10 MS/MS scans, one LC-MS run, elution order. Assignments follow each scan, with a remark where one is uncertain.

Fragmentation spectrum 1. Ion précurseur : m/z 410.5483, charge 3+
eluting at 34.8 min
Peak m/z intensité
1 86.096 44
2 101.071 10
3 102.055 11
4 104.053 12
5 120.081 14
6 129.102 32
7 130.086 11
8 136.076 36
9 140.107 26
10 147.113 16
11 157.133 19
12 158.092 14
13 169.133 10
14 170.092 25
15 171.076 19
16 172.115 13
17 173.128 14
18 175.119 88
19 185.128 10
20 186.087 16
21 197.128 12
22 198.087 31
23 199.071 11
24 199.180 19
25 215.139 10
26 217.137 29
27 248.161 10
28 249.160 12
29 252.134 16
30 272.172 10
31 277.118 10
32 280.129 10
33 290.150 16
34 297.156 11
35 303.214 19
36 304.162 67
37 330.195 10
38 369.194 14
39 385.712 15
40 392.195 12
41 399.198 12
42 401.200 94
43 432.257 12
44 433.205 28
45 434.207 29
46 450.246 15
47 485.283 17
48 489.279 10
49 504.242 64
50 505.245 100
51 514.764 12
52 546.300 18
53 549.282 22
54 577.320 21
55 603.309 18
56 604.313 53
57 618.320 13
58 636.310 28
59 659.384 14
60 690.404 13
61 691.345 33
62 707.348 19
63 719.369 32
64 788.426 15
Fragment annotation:
m/z 86.096: Imm-L/I
m/z 102.055: Imm-E
m/z 104.053: Imm-M
m/z 158.092: y(1)-NH3
m/z 175.119: y(1)
m/z 303.214: y(2)
m/z 330.195: y(5)++
m/z 385.712: y(6)-H2O++
m/z 432.257: y(3)
m/z 546.300: y(4)
m/z 659.384: y(5)
m/z 788.426: y(6)
Interpretation: NPVMELNEKR
Probability correct: 99%
Not ruled out: none
Precursor error: -0.3 ppm; Measured neutral mass: 1228.623 Da; Stretches of unproven order: N1-M4

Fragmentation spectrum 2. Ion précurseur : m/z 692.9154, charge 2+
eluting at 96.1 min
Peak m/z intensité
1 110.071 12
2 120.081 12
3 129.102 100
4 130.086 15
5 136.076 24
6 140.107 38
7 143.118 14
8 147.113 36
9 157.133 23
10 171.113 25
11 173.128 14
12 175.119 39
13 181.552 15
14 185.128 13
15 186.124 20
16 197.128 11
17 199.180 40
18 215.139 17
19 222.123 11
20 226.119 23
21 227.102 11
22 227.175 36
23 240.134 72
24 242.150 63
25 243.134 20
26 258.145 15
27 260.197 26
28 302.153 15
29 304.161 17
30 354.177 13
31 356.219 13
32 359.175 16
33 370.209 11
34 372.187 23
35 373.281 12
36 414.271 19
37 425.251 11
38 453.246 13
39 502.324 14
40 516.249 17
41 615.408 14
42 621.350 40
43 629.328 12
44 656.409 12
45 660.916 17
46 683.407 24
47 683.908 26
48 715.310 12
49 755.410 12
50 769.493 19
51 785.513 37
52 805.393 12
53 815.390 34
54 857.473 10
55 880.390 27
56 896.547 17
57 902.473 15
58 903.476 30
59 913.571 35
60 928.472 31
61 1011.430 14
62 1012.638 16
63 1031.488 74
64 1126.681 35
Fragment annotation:
m/z 129.102: y(1)-H2O
m/z 130.086: y(1)-NH3
m/z 147.113: y(1)
m/z 199.180: a(2)
m/z 227.175: b(2)
m/z 260.197: y(2)
m/z 356.219: b(3)
m/z 414.271: y(4)
m/z 656.409: y(6)
m/z 660.916: p-CH4SO++
m/z 683.908: p-H2O++
m/z 769.493: y(7)
Interpretation: LLEM(+15.99)ILNKPGLK
Probability correct: 95%
Not ruled out: none
Precursor error: +0.2 ppm; Measured neutral mass: 1383.816 Da; Stretches of unproven order: M4-I5, N7-K8, P9-G10
Looks chimeric with: EKNVQGIIEILK, charge 2, m/z 692.41; its peaks: b(2) 258.145, b(3) 372.187, y(3) 373.281, y(4) 502.324, y(5) 615.408, y(7) 785.513, y(8) 913.571, y(9) 1012.638, y(10) 1126.681

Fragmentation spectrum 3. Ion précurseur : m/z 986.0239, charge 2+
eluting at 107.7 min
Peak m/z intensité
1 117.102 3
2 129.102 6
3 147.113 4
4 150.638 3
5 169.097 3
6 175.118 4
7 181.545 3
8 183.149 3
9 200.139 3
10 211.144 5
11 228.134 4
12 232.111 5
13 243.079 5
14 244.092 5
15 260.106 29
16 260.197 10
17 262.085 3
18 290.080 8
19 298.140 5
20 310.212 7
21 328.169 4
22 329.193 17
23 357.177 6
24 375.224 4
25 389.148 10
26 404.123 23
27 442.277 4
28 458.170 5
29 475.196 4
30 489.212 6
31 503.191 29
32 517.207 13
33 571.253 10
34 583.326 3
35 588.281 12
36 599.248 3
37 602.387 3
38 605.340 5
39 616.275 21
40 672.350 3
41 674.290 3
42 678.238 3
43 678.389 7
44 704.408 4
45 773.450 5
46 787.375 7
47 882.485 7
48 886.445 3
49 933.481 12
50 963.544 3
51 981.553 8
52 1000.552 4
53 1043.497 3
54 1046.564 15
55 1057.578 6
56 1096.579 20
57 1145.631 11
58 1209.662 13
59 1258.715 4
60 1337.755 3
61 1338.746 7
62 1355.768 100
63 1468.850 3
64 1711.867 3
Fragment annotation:
m/z 129.102: y(1)-H2O
m/z 147.113: y(1)
m/z 183.149: IP-CO internal
m/z 200.139: NI-CO internal
m/z 211.144: IP internal
m/z 228.134: NI internal
m/z 232.111: a(2)
m/z 244.092: EN internal
m/z 260.106: b(2)
m/z 260.197: y(2)
m/z 290.080: C(+57.02)E internal
m/z 310.212: PIV internal
m/z 357.177: ENI internal
m/z 375.224: y(3)
m/z 389.148: b(3)
m/z 404.123: C(+57.02)EN internal
m/z 475.196: a(4)
m/z 503.191: b(4)
m/z 517.207: C(+57.02)ENI internal
m/z 583.326: PIVLC(+57.02) internal
m/z 588.281: a(5)
m/z 599.248: b(5)-NH3
m/z 602.387: y(5)
m/z 616.275: b(5)
m/z 678.389: y(12)++
m/z 773.450: y(7)
m/z 933.481: y(8)
m/z 1046.564: y(9)
m/z 1145.631: y(10)
m/z 1258.715: y(11)
m/z 1337.755: y(12)-H2O
m/z 1338.746: y(12)-NH3
m/z 1355.768: y(12)
m/z 1468.850: y(13)
Interpretation: VC(+57.02)ENIPIVLC(+57.02)GNKVDIK
Probability correct: 99%
Not ruled out: none
Precursor error: +0.2 ppm; Measured neutral mass: 1970.033 Da; Stretches of unproven order: V1-C2, G11-N12, K13-V14
Looks chimeric with: TC(+57.02)ETGEPMEAESGDTSSEGPAQVYLPGR, charge 3, m/z 985.76; its peaks: y(1) 175.118, b(2) 262.085, y(3) 329.193, y(4) 442.277, y(5) 605.340, b(6) 678.238, y(6) 704.408, y(9) 1000.552, y(10) 1057.578

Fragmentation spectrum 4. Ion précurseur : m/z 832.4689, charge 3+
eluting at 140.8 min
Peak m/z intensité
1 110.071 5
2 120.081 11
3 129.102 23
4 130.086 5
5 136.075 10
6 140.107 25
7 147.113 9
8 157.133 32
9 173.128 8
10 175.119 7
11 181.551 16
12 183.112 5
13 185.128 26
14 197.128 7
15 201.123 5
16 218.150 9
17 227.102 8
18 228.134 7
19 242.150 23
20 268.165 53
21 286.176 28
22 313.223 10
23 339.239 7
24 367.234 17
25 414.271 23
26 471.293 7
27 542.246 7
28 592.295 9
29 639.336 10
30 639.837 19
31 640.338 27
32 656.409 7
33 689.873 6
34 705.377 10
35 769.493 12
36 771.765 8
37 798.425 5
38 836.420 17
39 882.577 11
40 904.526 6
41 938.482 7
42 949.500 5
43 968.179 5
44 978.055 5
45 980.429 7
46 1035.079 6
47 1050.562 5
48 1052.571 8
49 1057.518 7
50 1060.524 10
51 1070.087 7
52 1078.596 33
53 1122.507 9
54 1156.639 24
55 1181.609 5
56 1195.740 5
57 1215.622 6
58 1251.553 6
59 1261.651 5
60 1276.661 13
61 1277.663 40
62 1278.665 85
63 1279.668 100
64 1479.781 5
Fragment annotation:
m/z 110.071: Imm-H
m/z 120.081: Imm-F
m/z 129.102: y(1)-H2O
m/z 130.086: y(1)-NH3
m/z 147.113: y(1)
m/z 157.133: a(2)
m/z 185.128: b(2)
m/z 242.150: b(3)
m/z 414.271: y(4)
m/z 656.409: y(6)
m/z 769.493: y(7)
m/z 882.577: y(8)
Interpretation: ALGVSNFNHFQIERLLNKPGLK
Probability correct: 90%
Not ruled out: none
Precursor error: +1.6 ppm; Measured neutral mass: 2494.385 Da; Stretches of unproven order: A1-L2, V4-R14, N17-K18, P19-L21

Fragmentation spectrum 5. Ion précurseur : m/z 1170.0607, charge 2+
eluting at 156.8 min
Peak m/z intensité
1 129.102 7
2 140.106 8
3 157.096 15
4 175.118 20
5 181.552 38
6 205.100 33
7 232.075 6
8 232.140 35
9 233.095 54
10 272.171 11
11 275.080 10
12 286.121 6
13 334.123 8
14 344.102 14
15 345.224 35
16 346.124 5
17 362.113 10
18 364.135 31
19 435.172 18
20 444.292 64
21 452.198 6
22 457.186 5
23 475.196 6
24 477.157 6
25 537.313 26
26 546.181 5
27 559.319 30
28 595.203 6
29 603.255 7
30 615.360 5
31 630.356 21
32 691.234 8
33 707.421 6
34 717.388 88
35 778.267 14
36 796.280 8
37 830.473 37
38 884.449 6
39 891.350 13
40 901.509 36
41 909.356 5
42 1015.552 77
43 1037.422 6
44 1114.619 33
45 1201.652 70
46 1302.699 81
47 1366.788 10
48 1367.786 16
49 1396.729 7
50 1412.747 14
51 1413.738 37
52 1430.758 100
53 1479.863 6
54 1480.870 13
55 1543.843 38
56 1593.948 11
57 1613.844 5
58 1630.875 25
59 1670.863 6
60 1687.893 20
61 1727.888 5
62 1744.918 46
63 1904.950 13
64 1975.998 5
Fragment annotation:
m/z 175.118: y(1)
m/z 205.100: a(2)
m/z 232.075: AC(+57.02) internal
m/z 232.140: y(2)
m/z 233.095: b(2)
m/z 275.080: C(+57.02)GG internal
m/z 334.123: MMA internal
m/z 345.224: y(3)
m/z 346.124: b(3)-H2O
m/z 362.113: C(+57.02)GGS internal
m/z 364.135: b(3)
m/z 435.172: b(4)
m/z 444.292: y(4)
m/z 559.319: y(5)
m/z 595.203: b(5)
m/z 630.356: y(6)
m/z 691.234: b(7)-H2O
m/z 717.388: y(7)
m/z 778.267: b(8)-H2O
m/z 796.280: b(8)
m/z 830.473: y(8)
m/z 891.350: b(9)-H2O
m/z 901.509: y(9)
m/z 909.356: b(9)
m/z 1015.552: y(10)
m/z 1037.422: b(10)
m/z 1114.619: y(11)
m/z 1201.652: y(12)
m/z 1302.699: y(13)
m/z 1412.747: y(14)-H2O
m/z 1413.738: y(14)-NH3
m/z 1430.758: y(14)
m/z 1543.843: y(15)
m/z 1613.844: y(16)-NH3
m/z 1630.875: y(16)
m/z 1670.863: y(17)-NH3
m/z 1687.893: y(17)
m/z 1727.888: y(18)-NH3
m/z 1744.918: y(18)
m/z 1904.950: y(19)
m/z 1975.998: y(20)
Interpretation: TMMAC(+57.02)GGSIQTSVNALSADVLGR
Probability correct: 99%
Not ruled out: none
Precursor error: -0.5 ppm; Measured neutral mass: 2338.107 Da; Stretches of unproven order: T1-M2

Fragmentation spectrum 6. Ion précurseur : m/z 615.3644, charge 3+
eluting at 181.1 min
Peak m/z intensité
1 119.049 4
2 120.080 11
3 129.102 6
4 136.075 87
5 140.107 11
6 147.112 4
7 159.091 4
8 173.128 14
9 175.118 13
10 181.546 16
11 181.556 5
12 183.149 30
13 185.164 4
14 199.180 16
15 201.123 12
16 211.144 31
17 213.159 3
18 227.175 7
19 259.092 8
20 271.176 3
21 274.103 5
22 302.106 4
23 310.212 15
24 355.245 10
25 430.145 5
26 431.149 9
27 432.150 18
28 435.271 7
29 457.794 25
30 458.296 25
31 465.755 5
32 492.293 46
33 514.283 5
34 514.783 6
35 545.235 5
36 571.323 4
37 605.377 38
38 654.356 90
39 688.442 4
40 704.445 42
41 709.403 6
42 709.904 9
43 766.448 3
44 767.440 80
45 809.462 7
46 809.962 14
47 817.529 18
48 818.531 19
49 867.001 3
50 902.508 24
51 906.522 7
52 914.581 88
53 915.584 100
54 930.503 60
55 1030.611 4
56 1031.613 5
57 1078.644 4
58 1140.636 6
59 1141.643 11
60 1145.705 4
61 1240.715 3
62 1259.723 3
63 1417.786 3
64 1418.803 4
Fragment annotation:
m/z 120.080: b(2)-NH3++
m/z 136.075: Imm-Y
m/z 175.118: y(1)
m/z 183.149: PL-CO internal
m/z 185.164: LV-CO internal
m/z 211.144: PL internal
m/z 213.159: LV internal
m/z 271.176: y(2)-NH3
m/z 310.212: PLV internal
m/z 355.245: b(3)
m/z 435.271: y(3)
m/z 457.794: y(8)++
m/z 458.296: y(8)++ isotope
m/z 465.755: b(8)++
m/z 492.293: y(4)
m/z 514.283: b(9)++
m/z 514.783: b(9)++ isotope
m/z 605.377: y(5)
m/z 654.356: b(6)
m/z 704.445: y(6)
m/z 767.440: b(7)
m/z 817.529: y(7)
m/z 818.531: y(7) isotope
m/z 902.508: a(8)
m/z 914.581: y(8)
m/z 915.584: y(8) isotope
m/z 930.503: b(8)
m/z 1140.636: b(10)
Interpretation: RVVPSDLYPLVLGFLR
Probability correct: 99%
Not ruled out: none
Precursor error: -0.3 ppm; Measured neutral mass: 1843.071 Da; Stretches of unproven order: R1-V3, P4-D6, F14-L15

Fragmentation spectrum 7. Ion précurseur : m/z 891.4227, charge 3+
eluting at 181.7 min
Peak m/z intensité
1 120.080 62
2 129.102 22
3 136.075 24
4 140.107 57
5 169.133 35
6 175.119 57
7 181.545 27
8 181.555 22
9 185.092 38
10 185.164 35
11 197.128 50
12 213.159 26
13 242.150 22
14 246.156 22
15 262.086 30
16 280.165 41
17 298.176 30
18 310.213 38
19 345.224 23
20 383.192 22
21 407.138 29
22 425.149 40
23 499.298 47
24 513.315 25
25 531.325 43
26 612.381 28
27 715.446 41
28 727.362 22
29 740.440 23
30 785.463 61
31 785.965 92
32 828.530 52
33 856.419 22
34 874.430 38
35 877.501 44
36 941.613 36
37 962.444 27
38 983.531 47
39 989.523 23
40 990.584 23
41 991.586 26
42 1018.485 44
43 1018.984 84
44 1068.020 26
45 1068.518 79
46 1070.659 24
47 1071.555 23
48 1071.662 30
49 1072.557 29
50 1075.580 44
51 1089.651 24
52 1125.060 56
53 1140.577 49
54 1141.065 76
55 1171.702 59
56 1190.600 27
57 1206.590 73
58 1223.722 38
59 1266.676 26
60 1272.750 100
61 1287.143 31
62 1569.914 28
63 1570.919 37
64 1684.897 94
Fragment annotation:
m/z 120.080: Imm-F
m/z 136.075: Imm-Y
m/z 175.119: y(1)
m/z 262.086: b(2)
m/z 407.138: b(3)-H2O
m/z 425.149: b(3)
m/z 513.315: y(4)
m/z 1018.485: y(17)++
m/z 1018.984: y(17)++ isotope
m/z 1068.020: y(18)++
Interpretation: C(+57.02)TYLVLDEADRMLDMGFEPQIR
Probability correct: 90%
Not ruled out: none
Precursor error: +0.7 ppm; Measured neutral mass: 2671.246 Da; Stretches of unproven order: C1-T2, L6-E18, P19-I21
Looks chimeric with: QLSPTEAFPVLVGDMDNSGSLNAQVIHQLGPGLR, charge 4, m/z 890.96; its peaks: b(2) 242.150, y(3) 345.224, y(5) 499.298, y(6) 612.381, b(7) 727.362, y(7) 740.440, b(8) 874.430, y(8) 877.501, y(9) 990.584, y(10) 1089.651

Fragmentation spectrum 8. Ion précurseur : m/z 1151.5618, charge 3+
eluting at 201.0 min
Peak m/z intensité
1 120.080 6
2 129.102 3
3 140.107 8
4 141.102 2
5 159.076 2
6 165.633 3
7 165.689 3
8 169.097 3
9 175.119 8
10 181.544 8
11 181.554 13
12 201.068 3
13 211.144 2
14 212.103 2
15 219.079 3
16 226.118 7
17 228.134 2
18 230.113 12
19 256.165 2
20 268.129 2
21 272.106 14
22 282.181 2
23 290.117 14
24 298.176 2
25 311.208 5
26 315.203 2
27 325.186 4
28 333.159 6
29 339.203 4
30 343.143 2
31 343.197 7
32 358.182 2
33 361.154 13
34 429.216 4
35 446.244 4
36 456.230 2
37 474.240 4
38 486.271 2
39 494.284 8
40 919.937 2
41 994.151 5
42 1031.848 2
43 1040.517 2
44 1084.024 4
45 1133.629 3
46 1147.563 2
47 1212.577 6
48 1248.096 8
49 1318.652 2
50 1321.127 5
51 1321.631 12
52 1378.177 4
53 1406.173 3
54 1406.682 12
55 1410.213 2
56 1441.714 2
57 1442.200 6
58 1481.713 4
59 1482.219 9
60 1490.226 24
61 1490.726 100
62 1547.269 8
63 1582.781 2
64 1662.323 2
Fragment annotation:
m/z 120.080: Imm-F
m/z 175.119: y(1)
m/z 201.068: b(2)-H2O
m/z 212.103: SAA-H2O internal
m/z 219.079: b(2)
m/z 226.118: PAG internal
m/z 230.113: SAA internal
m/z 256.165: AAL internal
m/z 272.106: b(3)-H2O
m/z 282.181: ALP internal
m/z 290.117: b(3)
m/z 333.159: a(4)
m/z 339.203: LPAG internal
m/z 343.143: b(4)-H2O
m/z 343.197: SAAL internal
m/z 361.154: b(4)
m/z 446.244: a(5)
m/z 456.230: b(5)-H2O
m/z 474.240: b(5)
m/z 486.271: PAGLF internal
m/z 494.284: y(3)
m/z 1147.563: y(18)++
m/z 1321.127: y(21)++
m/z 1321.631: y(21)++ isotope
m/z 1406.173: y(23)++
m/z 1441.714: y(24)++
m/z 1481.713: y(25)-NH3++
m/z 1482.219: y(25)-NH3++ isotope
m/z 1490.226: y(25)++
Interpretation: MSAALPAGLFAEQSLQALQQELAWEC(+57.02)DYRR
Probability correct: 90%
Not ruled out: none
Precursor error: -0.5 ppm; Measured neutral mass: 3451.664 Da; Stretches of unproven order: M1-S2, G8-L9, F10-E12, Q13-D27, Y28-R29

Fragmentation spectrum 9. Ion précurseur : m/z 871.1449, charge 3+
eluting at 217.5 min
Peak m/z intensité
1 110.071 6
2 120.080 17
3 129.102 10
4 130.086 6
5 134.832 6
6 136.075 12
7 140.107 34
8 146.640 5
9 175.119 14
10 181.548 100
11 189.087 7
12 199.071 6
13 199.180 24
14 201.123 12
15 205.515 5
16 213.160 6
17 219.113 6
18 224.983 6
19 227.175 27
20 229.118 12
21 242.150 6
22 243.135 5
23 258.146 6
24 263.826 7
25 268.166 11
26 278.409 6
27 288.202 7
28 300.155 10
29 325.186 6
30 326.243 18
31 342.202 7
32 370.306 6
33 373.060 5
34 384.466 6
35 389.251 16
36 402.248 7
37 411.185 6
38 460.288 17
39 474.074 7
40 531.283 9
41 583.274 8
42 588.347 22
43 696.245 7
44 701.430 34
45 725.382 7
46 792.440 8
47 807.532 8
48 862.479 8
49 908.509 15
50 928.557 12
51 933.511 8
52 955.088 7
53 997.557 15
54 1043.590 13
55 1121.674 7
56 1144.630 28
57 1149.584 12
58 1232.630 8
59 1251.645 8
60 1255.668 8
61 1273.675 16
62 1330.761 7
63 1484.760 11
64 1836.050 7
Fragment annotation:
m/z 175.119: y(1)
m/z 199.180: a(2)
m/z 227.175: b(2)
m/z 288.202: y(2)
m/z 300.155: AID internal
m/z 326.243: b(3)
m/z 342.202: IDL internal
m/z 389.251: y(3)
m/z 460.288: y(4)
m/z 588.347: y(5)
m/z 701.430: y(6)
m/z 908.509: b(9)-H2O
m/z 928.557: y(8)
m/z 997.557: b(10)
m/z 1043.590: y(9)
m/z 1144.630: y(10)
m/z 1255.668: y(11)-H2O
m/z 1273.675: y(11)
m/z 1484.760: y(13)-NH3
Interpretation: ILVLDEATAAIDLETDNLIQATIR
Probability correct: 99%
Not ruled out: none
Precursor error: +0.5 ppm; Measured neutral mass: 2610.413 Da; Stretches of unproven order: L4-A10, I11-L13, N17-L18

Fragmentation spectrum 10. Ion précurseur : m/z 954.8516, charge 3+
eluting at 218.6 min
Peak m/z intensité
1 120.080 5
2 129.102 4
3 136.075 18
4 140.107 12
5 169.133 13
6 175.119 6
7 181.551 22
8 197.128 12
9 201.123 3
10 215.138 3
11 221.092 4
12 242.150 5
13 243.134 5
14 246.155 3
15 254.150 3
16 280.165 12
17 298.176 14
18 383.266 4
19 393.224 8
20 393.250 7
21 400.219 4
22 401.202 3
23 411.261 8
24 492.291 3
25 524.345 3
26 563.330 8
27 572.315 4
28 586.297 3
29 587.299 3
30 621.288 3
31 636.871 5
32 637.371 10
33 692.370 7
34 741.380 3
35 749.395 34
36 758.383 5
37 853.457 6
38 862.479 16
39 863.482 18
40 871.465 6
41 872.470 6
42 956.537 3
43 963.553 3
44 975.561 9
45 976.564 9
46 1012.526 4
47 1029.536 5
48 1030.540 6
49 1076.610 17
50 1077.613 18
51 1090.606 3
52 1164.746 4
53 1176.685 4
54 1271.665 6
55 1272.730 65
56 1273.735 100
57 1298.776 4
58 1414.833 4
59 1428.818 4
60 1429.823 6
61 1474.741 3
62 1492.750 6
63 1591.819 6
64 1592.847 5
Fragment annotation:
m/z 136.075: Imm-Y
m/z 175.119: y(1)
m/z 201.123: b(2)
m/z 254.150: b(3)-H2O
m/z 401.202: b(4)
m/z 862.479: y(13)++
Interpretation: SLAESALLEPQVRRYIIYNSRPMR
Probability correct: 60%
Not ruled out: none
Measured neutral mass: 2861.533 Da

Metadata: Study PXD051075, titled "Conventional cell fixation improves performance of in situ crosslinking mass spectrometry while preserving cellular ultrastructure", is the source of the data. Species in the dataset: Escherichia coli and Homo sapiens. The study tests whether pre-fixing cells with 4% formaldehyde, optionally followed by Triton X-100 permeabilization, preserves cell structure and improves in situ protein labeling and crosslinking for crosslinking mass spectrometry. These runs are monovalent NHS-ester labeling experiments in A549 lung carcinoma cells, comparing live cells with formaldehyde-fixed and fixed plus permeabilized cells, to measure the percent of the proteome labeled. Experimental condition: strain: A549; material: cells; treatment: 4% formaldehyde fixation; dose: 1 mM labeling reagent; time: 30 min labeling; medium: Ham's F-12K with 10% FBS. Enzymatic digestion was performed using trypsin. How were the spectra acquired? On Orbitrap Eclipse, using HCD.